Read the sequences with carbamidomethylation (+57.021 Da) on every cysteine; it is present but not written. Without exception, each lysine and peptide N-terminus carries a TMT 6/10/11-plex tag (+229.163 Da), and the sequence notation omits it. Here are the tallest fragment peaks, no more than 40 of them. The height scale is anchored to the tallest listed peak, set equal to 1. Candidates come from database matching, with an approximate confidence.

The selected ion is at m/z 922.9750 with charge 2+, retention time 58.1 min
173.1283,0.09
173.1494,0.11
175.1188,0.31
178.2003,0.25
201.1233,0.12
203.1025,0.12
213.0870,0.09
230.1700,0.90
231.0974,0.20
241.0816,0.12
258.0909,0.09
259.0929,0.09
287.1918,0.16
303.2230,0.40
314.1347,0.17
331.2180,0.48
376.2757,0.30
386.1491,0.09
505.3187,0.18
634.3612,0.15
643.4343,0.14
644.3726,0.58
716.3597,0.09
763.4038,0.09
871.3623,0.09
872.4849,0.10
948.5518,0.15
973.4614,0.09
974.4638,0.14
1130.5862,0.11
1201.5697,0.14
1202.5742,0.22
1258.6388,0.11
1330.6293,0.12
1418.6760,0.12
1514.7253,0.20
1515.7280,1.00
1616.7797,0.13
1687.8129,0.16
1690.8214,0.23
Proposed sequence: TPCQQELDQVLER
P(correct): 90%
Modified residues: only the fixed ones | Molecular formula: C74[13C]4H130N21[15N]O27S | Precursor mass error: +2.9 ppm | Explained intensity: 40% | Protein match: Insulin-like growth factor-binding protein 2 (Igfbp2, P47877) | Protein positions: 205-217 | Protein's organism: Mus musculus | Observed mass: 1843.935 Da
Interpreted peaks: 175.1188 -> y1; 230.1700 -> tag ion; 303.2230 -> a1; 331.2180 -> b1; 386.1491 -> int(PCQ); 644.3726 -> y5; 716.3597 -> b4; 872.4849 -> y7; 973.4614 -> b6; 1201.5697 -> b8; 1514.7253 -> y12

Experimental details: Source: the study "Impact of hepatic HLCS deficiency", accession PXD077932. The sample is from Mus musculus. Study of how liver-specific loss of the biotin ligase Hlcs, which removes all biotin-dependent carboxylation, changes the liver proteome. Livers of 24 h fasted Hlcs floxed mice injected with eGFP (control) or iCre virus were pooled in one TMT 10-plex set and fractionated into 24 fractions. Sample details: run type: fraction series; material: liver; genotype: Hlcs floxed; time: 24 h fasted; tmt mix: eGFP-injected control and iCre-injected Hlcs liver knockout; fraction: 24. Protease used: trypsin. Measured on Orbitrap Fusion Lumos (HCD).